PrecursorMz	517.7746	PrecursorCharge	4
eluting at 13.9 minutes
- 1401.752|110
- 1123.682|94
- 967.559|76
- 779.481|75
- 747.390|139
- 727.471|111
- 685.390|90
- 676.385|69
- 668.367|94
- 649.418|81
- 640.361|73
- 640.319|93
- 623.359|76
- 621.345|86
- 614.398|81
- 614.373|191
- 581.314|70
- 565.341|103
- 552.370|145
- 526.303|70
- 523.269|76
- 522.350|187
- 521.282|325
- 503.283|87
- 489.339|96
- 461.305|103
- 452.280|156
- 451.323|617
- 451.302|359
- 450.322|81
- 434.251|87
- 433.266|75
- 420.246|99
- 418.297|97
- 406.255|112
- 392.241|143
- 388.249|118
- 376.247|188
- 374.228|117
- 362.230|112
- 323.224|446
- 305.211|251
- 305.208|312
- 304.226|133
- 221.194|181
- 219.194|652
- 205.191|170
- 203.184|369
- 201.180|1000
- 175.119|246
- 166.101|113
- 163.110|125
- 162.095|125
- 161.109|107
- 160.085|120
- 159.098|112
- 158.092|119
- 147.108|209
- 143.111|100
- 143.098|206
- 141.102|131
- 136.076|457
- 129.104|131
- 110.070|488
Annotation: 451.323 y1 +K(+304.21) | 614.373 y2 +Y | 727.471 y3 +L | 406.255 b1 +(+304.21)-T | 521.282 b2 +D | 668.367 b3 +F | 967.559 y5-NH3 | 503.283 b2-H2O | 640.361 a3 | 136.076 immonium Y | 305.211 intact tag
Leading candidate: (+304.21)-TDFQGGSSEQLYK(+304.21) (confident)
PTMs: an iTRAQ 8-plex tag on the N-terminus and an iTRAQ 8-plex tag on K13; Theoretical neutral mass: 2067.0734 Da; Backbone bonds with an ion: 6 of 12; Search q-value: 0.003; Measured neutral mass: 2067.069 Da

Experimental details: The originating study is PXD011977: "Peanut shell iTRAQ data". Taxon: Arachis hypogaea. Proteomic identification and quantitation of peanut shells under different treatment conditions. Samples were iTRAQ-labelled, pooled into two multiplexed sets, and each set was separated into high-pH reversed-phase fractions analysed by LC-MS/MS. Sample conditions: run type: fraction series; material: shell; extract: high-pH reversed-phase peptide fraction; itraq channels: mixed treatment conditions. Protease used: trypsin. MS instrument: TripleTOF 5600.